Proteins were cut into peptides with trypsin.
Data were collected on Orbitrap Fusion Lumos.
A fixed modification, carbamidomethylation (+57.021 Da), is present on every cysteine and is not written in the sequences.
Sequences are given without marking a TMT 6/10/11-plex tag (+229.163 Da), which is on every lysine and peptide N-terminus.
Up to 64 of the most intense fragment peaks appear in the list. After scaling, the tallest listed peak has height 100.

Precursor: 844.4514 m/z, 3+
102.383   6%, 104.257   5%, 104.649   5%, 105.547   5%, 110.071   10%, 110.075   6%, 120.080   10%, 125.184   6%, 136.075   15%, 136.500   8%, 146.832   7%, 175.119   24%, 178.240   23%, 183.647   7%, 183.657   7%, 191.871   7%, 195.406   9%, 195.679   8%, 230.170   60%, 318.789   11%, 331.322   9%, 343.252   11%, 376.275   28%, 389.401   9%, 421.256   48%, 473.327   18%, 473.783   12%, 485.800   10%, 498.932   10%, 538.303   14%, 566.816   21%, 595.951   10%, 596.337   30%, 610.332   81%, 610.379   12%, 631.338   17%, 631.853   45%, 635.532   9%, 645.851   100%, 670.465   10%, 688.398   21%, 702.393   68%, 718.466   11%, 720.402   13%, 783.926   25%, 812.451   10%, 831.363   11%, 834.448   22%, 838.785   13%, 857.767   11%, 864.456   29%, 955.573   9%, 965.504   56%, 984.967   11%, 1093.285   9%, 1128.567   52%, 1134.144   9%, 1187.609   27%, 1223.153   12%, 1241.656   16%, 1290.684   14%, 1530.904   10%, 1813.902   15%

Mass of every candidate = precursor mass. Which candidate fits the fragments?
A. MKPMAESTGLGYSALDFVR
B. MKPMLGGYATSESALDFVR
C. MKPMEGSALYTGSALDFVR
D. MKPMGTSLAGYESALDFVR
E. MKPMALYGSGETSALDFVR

C fits best. Count of matched b and y ions: 6 for A, 6 for B, 17 for C, 8 for D and 7 for E.

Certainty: confident
Peak assignments: y1 = 175.12; y3 = 421.26; y6 = 720.40; y8 = 864.46; y9 = 965.50; y10 = 1128.57; y11 = 1241.66; b2 = 718.47; b4++ = 473.78; b5++ = 538.30; b6++ = 566.82; b7++ = 610.33; b8 = 1290.68; b8++ = 645.85; b9++ = 702.39; b10++ = 783.93; b11++ = 834.45; F immonium = 120.08; Y immonium = 136.08; whole tag = 230.17